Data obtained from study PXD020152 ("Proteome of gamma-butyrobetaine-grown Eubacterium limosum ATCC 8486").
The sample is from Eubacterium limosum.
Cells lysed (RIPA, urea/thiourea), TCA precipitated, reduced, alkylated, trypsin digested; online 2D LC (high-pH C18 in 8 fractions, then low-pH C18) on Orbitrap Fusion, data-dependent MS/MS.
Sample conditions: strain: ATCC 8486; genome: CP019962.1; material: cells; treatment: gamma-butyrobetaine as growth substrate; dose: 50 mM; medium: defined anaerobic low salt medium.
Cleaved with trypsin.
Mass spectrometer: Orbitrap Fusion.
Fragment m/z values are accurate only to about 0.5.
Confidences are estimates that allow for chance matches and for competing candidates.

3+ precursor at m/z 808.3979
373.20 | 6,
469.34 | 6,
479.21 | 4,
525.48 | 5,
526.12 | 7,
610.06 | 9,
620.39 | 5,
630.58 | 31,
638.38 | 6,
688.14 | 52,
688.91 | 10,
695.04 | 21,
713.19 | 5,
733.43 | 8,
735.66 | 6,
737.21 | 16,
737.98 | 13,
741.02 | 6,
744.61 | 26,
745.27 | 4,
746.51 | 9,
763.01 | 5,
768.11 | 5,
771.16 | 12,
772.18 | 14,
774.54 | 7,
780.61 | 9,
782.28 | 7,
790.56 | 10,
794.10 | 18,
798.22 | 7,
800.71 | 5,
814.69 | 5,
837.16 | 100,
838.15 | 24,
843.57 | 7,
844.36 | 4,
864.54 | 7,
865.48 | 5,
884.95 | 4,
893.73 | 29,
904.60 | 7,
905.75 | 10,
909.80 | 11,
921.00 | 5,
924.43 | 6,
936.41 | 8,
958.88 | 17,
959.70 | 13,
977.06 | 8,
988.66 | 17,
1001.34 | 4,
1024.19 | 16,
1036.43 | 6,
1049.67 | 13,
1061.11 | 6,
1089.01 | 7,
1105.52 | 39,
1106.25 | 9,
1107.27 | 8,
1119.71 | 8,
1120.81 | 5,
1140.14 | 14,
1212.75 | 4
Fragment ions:
904.60	y8+
630.58	y11++ +SHM
688.14	y12++ +N(deam)
744.61	y13++ +I
837.16	y15++ +GQ
893.73	y16++ +I
958.88	y17++ +M
1105.52	y19++ +YE
737.21	y19+++
638.38	b5+
936.41	b8+ +IGQ
1049.67	b9+ +I
695.04	b12++ +N(deam)SH
909.80	b16++
733.43	b6-H2O+
Suggested sequence: LTYEMIGQIN(deam)SHMSVLEDITK
Certainty: favoured, 80%
Next best: something unlisted (outside chance, 20%)